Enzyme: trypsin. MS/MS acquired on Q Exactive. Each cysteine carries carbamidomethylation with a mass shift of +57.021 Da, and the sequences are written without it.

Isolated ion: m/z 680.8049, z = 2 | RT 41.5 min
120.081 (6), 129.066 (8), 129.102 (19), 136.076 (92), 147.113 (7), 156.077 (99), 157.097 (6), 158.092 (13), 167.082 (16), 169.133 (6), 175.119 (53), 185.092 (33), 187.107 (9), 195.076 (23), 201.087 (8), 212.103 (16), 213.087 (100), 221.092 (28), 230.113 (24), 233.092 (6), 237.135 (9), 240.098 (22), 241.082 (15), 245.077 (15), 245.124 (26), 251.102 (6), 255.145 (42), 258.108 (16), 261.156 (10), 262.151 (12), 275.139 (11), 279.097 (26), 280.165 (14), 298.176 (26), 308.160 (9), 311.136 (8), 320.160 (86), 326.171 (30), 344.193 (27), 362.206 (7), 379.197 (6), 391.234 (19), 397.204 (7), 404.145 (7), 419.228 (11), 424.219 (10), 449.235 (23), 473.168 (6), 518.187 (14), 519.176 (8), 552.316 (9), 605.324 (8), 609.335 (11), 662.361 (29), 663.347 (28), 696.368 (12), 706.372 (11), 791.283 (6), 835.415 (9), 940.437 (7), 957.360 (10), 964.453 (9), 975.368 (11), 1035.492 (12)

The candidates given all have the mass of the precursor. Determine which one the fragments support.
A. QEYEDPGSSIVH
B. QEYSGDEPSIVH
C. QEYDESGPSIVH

The answer is C. Matching the b and y ions to the spectrum gives 5 for A, 5 for B and 7 for C.

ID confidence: firm
Ions assigned:
136.076,imm Y
156.077,y1
230.113,a2
237.135,y2-H2O
240.098,b2-H2O
241.082,b2-NH3
255.145,y2
258.108,b2
280.165,int(PSI-H2O)
298.176,int(PSI)
404.145,b3-NH3
518.187,b4-H2O
519.176,b4-NH3
552.316,y5
609.335,y6
696.368,y7
791.283,b7-H2O
940.437,y9
975.368,b9-H2O